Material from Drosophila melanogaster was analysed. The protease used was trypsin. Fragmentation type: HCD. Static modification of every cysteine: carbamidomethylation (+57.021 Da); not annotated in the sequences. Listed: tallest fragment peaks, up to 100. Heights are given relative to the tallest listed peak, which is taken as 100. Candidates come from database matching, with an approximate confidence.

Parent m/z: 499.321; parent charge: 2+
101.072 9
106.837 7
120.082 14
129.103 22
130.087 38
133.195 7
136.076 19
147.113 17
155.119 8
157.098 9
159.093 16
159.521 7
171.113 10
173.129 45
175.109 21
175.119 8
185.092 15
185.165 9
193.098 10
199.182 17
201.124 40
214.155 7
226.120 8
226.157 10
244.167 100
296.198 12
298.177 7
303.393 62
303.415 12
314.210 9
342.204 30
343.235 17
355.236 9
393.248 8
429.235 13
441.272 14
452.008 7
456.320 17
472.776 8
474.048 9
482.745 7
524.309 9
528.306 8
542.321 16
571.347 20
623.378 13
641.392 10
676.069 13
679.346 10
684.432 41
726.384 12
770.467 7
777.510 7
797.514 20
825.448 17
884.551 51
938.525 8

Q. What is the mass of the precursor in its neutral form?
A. Taking the proton mass 1.00728 off the m/z and then multiplying by 2 gives 996.627 Da.

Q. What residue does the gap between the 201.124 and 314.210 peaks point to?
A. They sit 113.086 apart, and that matches leucine or isoleucine (L/I) (residue mass 113.084).

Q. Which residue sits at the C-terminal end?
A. Residue: lysine (K).

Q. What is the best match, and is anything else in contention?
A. ISILDIVPK
Probability correct: 99%

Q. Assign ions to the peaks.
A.
  129.103 y1-18
  130.087 y1-17
  147.113 y1
  173.129 a2
  201.124 b2
  226.157 y2-18
  244.167 y2
  296.198 b3-18
  314.210 b3
  342.204 int(ILD)
  343.235 y3
  429.235 int(SILD)
  441.272 int(LDIV)
  456.320 y4
  524.309 b5-18
  542.321 b5
  571.347 y5
  684.432 y6
  797.514 y7
  884.551 y8

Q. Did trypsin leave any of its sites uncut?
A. No.

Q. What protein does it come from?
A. Fructose-1,6-bisphosphatase isozyme 2 (Fbp, A0A0U1RVK6), residues 311 to 319.

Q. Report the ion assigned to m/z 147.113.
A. m/z 147.113, ion y1, the last residue (K), charge 1+.

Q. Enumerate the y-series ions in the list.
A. y1, y2, y3, y4, y5, y6, y7 and y8.